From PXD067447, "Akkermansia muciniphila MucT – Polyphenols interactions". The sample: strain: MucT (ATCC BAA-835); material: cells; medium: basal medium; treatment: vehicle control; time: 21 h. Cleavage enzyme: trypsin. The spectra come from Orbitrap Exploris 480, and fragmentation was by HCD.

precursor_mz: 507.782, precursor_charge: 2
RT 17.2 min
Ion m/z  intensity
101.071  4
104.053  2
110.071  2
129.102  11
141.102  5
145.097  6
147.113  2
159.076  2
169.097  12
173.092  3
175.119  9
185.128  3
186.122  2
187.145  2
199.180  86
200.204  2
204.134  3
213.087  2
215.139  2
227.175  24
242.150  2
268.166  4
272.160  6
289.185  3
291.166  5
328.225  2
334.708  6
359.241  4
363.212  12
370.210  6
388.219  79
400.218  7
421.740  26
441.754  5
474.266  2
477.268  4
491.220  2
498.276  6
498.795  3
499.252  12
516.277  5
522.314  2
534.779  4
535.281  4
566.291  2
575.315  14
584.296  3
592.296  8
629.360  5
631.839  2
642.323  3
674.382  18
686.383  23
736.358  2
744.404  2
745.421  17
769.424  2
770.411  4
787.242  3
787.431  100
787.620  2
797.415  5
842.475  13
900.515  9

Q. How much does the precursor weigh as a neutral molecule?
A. 1013.549 Da, from (m/z − 1.00728) × 2.

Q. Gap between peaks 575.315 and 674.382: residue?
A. Observed difference: 99.067. Matching residue: valine (V). Residue mass: 99.068.

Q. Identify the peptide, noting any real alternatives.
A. TAPAVTDAIR
Probability: 99%

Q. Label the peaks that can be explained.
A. 421.740 y8^2+, 674.382 y6, 745.421 y7, 575.315 y5, 842.475 y8, 175.119 y1, 145.097 a2, 359.241 y3, 173.092 b2, 242.150 a3, 474.266 y4
Further peaks fit a co-eluting peptide: IITGLQPSGK, 2+, precursor 507.30. Ions: 147.113 y1, 204.134 y2, 227.175 b2, 291.166 y3, 328.225 b3, 388.219 y4, 516.277 y5, 629.360 y6, 686.383 y7, 787.431 y8, 900.515 y9